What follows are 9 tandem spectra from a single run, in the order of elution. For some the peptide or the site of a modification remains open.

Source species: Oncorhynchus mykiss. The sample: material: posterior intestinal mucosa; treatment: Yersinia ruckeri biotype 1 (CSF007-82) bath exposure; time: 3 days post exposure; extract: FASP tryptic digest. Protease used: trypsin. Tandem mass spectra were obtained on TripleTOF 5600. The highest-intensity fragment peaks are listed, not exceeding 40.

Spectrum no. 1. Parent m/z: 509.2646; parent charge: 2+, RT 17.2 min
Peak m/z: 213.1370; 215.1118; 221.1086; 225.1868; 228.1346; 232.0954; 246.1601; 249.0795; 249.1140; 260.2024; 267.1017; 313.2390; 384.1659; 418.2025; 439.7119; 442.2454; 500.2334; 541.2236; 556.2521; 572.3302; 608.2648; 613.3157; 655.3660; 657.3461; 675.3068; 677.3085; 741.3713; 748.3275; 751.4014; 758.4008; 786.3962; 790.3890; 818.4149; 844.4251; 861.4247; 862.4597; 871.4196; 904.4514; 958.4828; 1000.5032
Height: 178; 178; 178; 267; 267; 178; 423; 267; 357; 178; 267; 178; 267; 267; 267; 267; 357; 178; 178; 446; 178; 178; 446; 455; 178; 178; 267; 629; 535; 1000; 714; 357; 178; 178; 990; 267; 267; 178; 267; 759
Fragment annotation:
418.2025: y4
677.3085: y6 +C[Carbamidomethyl]V
748.3275: y7 +A
861.4247: y8 +I
657.3461: b6
786.3962: b7 +E
215.1118: y2-NH3
313.2390: a3
758.4008: a7
Candidates:
* RIAC[Carbamidomethyl]VGEGR: 95%
Cleavages seen: 6 of 8

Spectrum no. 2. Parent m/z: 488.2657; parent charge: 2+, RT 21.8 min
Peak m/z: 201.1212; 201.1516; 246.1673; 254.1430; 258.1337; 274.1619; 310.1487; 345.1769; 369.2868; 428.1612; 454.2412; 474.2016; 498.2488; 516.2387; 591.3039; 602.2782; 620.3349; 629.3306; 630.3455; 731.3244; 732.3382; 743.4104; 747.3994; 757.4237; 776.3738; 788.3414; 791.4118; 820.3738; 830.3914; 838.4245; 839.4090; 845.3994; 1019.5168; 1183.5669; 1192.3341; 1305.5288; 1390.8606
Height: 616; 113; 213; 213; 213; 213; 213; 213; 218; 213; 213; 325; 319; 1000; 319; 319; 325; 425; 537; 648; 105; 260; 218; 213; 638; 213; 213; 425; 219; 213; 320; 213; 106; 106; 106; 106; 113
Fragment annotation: -
Candidates: none found

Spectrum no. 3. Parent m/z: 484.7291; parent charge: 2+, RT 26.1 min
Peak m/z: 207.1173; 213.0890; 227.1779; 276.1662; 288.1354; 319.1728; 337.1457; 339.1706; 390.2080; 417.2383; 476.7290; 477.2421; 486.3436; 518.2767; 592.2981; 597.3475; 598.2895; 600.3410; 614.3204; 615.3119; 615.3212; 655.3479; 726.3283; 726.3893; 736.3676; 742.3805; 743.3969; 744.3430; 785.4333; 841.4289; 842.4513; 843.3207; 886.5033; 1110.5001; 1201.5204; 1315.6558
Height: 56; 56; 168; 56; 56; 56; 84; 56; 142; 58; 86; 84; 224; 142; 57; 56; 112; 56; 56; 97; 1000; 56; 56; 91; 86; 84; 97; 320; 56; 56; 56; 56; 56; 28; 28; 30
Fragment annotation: -
Candidates: no reliable match

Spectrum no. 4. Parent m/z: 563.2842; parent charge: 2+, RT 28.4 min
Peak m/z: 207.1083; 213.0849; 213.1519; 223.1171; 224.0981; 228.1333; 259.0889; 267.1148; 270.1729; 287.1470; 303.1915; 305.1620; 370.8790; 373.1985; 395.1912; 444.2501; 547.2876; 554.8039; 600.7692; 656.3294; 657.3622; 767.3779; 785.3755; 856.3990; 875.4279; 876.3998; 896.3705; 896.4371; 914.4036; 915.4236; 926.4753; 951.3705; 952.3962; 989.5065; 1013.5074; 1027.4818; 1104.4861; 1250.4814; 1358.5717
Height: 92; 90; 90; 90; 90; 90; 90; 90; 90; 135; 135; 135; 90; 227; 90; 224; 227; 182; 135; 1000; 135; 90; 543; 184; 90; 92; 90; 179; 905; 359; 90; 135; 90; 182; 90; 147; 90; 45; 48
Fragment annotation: -
Candidates: unassigned

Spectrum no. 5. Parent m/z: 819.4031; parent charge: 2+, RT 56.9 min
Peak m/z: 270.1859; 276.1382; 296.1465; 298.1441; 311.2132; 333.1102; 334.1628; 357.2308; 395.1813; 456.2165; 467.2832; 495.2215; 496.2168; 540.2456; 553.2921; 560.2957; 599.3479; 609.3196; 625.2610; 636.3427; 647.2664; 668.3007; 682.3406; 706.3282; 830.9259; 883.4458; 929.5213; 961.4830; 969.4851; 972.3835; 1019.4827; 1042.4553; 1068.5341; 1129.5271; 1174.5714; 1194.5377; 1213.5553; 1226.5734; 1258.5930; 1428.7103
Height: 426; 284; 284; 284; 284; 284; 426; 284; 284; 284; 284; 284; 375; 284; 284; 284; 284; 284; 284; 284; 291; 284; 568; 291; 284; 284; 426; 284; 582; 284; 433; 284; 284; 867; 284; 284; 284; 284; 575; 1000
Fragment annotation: -
Candidates: no confident match

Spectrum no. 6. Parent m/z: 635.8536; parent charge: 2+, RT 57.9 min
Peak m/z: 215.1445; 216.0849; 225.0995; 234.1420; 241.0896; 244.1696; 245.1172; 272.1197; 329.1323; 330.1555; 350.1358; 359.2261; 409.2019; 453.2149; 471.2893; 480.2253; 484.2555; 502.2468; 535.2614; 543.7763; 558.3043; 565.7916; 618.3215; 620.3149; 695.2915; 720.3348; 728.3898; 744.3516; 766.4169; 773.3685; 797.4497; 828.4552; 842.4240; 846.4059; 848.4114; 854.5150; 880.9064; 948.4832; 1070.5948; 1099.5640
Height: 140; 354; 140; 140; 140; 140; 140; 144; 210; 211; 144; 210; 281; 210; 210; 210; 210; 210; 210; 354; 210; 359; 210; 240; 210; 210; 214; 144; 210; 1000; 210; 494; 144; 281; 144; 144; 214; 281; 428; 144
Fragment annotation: -
Candidates: no reliable match

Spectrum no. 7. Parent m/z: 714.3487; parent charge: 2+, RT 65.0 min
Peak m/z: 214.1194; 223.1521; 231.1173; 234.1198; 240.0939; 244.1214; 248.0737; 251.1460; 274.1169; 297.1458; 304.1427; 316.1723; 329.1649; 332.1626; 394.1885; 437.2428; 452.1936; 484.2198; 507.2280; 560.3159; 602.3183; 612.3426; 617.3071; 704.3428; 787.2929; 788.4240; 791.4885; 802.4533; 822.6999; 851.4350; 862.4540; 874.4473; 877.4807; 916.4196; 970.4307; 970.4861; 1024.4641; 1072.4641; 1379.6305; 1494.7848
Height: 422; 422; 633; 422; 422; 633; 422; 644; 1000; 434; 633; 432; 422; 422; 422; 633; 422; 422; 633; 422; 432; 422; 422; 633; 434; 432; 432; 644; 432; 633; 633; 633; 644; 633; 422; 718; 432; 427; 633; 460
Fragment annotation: -
Candidates: no confident match

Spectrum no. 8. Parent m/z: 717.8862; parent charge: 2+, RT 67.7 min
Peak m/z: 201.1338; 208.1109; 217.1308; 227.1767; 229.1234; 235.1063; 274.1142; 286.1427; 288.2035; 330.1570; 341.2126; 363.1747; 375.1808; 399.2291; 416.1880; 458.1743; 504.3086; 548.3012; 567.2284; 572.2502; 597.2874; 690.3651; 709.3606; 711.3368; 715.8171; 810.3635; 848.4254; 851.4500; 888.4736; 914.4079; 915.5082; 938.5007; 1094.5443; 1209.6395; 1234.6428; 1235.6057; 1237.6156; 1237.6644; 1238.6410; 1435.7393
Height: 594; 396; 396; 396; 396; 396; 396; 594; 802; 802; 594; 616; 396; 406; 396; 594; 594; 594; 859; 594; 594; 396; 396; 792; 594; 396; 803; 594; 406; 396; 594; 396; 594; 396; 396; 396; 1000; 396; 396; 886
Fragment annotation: -
Candidates: no confident match

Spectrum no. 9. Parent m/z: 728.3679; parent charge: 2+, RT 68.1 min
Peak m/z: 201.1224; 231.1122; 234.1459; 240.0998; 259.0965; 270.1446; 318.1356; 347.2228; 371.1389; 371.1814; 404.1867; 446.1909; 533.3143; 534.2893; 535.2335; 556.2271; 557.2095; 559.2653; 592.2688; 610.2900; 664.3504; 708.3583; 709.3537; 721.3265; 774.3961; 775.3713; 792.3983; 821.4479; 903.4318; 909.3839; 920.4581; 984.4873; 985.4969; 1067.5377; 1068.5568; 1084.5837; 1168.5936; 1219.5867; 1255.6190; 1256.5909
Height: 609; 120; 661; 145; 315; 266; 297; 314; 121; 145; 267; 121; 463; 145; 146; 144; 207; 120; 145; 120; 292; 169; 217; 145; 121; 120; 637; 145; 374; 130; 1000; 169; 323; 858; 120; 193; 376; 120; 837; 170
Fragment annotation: -
Candidates: no reliable match